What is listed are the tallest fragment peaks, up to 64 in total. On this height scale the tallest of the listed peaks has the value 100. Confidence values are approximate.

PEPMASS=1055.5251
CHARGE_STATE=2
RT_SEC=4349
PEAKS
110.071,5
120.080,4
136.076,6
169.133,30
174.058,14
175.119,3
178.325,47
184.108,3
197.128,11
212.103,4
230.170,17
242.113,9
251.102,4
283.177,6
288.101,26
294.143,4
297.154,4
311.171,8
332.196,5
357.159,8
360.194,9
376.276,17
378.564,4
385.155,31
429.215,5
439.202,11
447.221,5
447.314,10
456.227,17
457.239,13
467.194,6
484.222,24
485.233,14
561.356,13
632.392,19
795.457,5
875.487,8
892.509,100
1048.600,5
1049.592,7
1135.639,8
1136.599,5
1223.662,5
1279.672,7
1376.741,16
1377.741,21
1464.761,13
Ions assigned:
136.076: immonium Y
169.133: int PV-CO
174.058: b1
184.108: int NP-CO
197.128: int PV
212.103: int NP
230.170: tag ion
242.113: int SPG
251.102: int YS
288.101: b2
311.171: int NPV
357.159: a3
360.194: int PVY
376.276: y1
385.155: b3
447.221: int PVYS
447.314: y2
456.227: a4
467.194: b4-NH3
484.222: b4
485.233: int PGSSGV
561.356: y3
632.392: y4
795.457: y5
875.487: y6-NH3
892.509: y6
1048.600: y8
1135.639: y9
1376.741: y12
1377.741: y12 iso1
What it could be:
  [Acetyl]-MNPVYSPGSSGVPYANAK[TMT6plex] [0.99]
Molecular formula: C91[13C]4H145N22[15N]O29S | Theoretical neutral mass: 2109.0404 Da | Cleavages seen: 13 of 17 | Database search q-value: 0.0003

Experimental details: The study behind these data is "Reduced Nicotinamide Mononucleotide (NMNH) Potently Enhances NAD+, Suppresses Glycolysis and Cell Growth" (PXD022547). Material from Homo sapiens was analysed. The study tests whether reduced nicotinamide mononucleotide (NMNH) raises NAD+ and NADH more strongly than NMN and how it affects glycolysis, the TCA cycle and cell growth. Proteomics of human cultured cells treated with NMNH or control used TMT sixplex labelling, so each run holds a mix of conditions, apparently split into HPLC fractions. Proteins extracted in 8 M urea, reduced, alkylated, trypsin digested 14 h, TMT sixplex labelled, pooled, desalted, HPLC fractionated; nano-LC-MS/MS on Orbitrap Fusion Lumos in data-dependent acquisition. Experimental condition: material: cultured cells. Protein cleavage by trypsin. The instrument in this experiment was Orbitrap Fusion Lumos; ions were fragmented by HCD.